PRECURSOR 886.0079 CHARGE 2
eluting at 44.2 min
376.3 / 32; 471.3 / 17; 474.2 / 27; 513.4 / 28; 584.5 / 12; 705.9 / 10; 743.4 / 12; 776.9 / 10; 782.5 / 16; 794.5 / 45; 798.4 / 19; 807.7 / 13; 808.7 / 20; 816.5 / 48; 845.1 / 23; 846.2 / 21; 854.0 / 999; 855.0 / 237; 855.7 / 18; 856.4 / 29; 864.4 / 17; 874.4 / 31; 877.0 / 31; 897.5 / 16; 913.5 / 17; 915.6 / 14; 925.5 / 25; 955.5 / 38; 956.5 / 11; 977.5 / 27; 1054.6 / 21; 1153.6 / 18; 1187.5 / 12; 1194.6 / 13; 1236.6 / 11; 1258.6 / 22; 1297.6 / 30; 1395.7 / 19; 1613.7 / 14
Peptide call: [+229.1629]-LQM[+15.9949]VEMPLAHK[+229.1629]
Assignment confidence: highly likely
Competing matches: n/a
Chemical formula: C73[13C]8H137N17[15N]2O20S2 | Calculated mass: 1769.9938 Da | Precursor mass error: +4.2 ppm | Protein match: Serpin H1 (Serpinh1, P19324) | Protein positions: 252-262 | Protein's organism: Mus musculus | Precursor neutral mass: 1770.001 Da | Order taken from the database: L1-V4, P7-A9
Peak annotations:
m/z 376.3: y1
m/z 513.4: y2
m/z 794.5: y5
m/z 877.0: prec-H2O(2+)
m/z 925.5: y6
m/z 977.5: b6
m/z 1054.6: y7
m/z 1258.6: b9
m/z 1395.7: b10

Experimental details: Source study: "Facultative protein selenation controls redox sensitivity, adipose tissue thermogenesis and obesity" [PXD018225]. Species sampled: Mus musculus. Peptides were generated by digestion with trypsin. Acquired on LTQ Orbitrap Velos with CID. Expect fragment mass errors of up to 0.5 m/z.